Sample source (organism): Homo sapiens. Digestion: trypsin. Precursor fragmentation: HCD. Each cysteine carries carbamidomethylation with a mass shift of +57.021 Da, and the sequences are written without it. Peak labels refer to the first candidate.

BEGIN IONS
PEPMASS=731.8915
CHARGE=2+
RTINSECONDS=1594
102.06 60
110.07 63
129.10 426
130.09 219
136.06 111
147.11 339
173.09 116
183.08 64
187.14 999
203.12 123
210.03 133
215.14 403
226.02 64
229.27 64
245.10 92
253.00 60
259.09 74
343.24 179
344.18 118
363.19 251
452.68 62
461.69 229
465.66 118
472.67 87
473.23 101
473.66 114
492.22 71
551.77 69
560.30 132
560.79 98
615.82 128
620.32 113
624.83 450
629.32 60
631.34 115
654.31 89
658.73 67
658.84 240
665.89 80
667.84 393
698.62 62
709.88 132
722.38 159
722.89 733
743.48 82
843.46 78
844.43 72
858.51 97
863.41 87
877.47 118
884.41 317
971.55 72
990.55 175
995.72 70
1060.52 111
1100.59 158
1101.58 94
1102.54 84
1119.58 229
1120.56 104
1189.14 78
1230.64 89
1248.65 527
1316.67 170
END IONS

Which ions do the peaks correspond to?
147.11: y1 +K, 363.19: y3 +SE, 492.22: y4 +E, 620.32: y5 +K, 877.47: y7 +TR, 990.55: y8 +L, 1119.58: y9 +E, 560.30: y9^2, 1248.65: y10 +E, 624.83: y10^2, 215.14: b2 +TI, 344.18: b3 +E, 473.23: b4 +E, 843.46: b7 +LTR, 971.55: b8 +K, 1100.59: b9 +E, 1316.67: b11 +SE, 658.84: b11^2, 129.10: y1-18, 130.09: y1-17, 1101.58: y9-18, 1230.64: y10-18, 615.82: y10-18^2, 187.14: a2, 722.89: prec-18^2, 259.09: internal EE, 102.06: immonium E

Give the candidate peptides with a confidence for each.
TIEELTRKESEK (very strong, 99%)

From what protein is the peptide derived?
Optineurin (OPTN, Q96CV9), residues 406 to 417.

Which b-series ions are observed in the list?
b2, b3, b4, b7, b8, b9 and b11.

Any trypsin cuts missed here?
Total missed: 2 (after R7 and K8).

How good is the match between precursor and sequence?
The calculated m/z equals 731.8910; accordingly, the error equals +0.7 ppm.